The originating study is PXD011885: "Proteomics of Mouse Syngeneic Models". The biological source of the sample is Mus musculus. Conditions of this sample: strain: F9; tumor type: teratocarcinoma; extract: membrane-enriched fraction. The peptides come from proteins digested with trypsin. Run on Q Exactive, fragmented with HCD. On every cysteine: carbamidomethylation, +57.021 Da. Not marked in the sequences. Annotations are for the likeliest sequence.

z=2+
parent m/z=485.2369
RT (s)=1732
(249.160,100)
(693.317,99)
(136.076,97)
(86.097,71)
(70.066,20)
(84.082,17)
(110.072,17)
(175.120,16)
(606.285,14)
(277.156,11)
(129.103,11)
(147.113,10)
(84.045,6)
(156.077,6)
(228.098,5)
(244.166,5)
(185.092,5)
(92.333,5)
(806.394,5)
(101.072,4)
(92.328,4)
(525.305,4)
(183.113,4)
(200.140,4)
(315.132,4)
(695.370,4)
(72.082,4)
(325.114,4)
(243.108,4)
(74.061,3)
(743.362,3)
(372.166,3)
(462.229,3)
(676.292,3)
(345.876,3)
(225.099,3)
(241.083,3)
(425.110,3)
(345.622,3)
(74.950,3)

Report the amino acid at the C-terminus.
Arginine [R].

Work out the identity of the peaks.
175.120 [y1], 462.229 [y4], 606.285 [y6], 693.317 [y7], 806.394 [y8], 277.156 [b2], 676.292 [y7-NH3], 249.160 [a2], 84.045 [Imm-E-H2O], 86.097 [Imm-L/I], 136.076 [Imm-Y]

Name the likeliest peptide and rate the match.
1. YISGSSAER (confidence 0.99)

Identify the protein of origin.
Rhomboid domain-containing protein 2 (Rhbdd2, Q8VEK2), residues 231 to 239.

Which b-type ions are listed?
b2.

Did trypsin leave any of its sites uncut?
Missed cleavages: none.

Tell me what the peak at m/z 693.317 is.
The peak at m/z 693.317 belongs to y7, i.e. the last 7 residues (SGSSAER), charge 1+.